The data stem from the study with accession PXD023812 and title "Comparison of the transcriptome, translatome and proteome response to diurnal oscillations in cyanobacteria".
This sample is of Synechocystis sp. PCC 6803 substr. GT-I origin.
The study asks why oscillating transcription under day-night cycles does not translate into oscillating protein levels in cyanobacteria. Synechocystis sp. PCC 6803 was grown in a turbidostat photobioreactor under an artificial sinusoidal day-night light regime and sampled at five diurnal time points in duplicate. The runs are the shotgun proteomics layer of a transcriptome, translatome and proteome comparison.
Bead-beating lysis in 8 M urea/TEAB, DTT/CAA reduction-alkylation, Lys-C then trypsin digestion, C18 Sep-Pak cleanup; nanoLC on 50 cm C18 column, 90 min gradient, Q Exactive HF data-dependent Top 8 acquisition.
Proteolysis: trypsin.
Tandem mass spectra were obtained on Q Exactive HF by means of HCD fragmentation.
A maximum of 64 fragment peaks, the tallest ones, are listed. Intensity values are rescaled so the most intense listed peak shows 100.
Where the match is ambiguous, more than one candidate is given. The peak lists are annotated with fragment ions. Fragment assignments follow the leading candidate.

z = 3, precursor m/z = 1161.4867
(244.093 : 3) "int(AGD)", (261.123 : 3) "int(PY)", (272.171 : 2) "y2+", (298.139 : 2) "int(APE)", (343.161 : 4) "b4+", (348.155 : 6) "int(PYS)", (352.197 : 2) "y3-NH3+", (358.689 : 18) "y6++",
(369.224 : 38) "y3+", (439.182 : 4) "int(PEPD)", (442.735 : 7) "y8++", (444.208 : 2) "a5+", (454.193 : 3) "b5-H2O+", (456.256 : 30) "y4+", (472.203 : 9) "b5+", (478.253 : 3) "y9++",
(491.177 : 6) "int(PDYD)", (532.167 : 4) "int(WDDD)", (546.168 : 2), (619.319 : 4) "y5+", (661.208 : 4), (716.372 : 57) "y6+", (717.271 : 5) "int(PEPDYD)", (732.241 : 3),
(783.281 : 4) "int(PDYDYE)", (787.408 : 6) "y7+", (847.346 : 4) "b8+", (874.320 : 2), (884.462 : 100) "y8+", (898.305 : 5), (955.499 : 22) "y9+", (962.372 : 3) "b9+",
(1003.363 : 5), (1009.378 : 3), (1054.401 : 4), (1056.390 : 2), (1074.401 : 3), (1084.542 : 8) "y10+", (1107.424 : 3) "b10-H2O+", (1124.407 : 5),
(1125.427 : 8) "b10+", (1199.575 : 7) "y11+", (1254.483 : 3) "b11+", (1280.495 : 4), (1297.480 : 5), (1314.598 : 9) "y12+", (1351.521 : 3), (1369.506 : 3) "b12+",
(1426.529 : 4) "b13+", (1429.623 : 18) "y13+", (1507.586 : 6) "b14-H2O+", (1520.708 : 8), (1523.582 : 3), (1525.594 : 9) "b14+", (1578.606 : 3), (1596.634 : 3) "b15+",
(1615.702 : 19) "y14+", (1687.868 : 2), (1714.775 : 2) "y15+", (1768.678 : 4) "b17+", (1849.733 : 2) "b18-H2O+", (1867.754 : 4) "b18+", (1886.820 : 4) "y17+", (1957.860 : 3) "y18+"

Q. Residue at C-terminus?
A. R = arginine.

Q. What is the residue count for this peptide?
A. Number of residues: 32.

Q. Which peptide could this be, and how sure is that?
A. SSAPEPDYDYEDGVAGDVWDDDEAPAPYSPPR (confidence 0.99)

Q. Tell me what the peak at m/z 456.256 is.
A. The identity of the m/z 456.256 peak is y4+: the last 4 residues (SPPR), charge 1+.

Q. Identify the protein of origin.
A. Slr1220 protein (slr1220, P73463), residues 269 to 300.